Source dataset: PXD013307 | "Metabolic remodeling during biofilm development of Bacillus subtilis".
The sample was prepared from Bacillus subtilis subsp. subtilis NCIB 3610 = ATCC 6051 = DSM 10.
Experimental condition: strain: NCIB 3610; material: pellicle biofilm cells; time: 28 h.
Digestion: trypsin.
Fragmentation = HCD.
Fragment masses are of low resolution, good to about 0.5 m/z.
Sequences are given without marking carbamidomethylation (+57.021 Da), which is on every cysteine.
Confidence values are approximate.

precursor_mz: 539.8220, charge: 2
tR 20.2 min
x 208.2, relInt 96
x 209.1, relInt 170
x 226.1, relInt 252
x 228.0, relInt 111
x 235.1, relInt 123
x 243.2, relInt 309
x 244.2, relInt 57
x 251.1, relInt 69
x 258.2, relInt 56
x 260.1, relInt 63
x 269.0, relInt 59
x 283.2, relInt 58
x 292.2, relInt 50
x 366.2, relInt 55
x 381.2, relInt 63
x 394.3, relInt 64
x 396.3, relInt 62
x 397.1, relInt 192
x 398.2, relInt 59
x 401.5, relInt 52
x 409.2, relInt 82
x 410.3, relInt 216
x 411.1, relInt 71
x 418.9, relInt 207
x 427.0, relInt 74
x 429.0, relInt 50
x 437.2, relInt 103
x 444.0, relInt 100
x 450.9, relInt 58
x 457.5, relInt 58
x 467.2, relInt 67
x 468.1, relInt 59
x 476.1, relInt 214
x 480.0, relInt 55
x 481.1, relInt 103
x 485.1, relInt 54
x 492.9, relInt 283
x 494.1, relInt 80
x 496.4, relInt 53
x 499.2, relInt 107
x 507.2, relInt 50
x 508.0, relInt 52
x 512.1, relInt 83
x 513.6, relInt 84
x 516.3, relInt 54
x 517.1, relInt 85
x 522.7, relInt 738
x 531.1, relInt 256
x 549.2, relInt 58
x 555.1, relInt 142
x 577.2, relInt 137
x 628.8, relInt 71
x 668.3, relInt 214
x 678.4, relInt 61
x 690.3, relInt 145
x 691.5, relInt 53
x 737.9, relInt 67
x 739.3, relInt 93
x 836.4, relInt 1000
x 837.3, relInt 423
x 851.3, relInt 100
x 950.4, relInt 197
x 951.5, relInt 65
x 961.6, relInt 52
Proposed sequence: KNPAISAHLK (near certain, 99%)
Modified residues: none
Elemental formula: C48H83N15O13
Monoisotopic mass: 1077.6295 Da
Error: -0.0 ppm
Share of listed intensity explained: 40%
Bond coverage: 7 of 9
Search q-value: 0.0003
Protein match: Polyketide biosynthesis protein PksE (pksE, O34787)
Position in protein: 292-301
Organism: Bacillus subtilis
Neutral mass: 1077.629 Da
Residues whose order the peaks leave open: S6-A7, L9-K10
Explained peaks: 260.1 is y2 +LK; 397.1 is y3 +H; 555.1 is y5 +SA; 668.3 is y6 +I; 739.3 is y7 +A; 836.4 is y8 +P; 418.9 is y8++; 950.4 is y9 +N; 243.2 is b2 +KN; 411.1 is b4 +PA; 226.1 is b2-NH3; 507.2 is b5-NH3; 398.2 is y3 iso1; 837.3 is y8 iso1; 951.5 is y9 iso1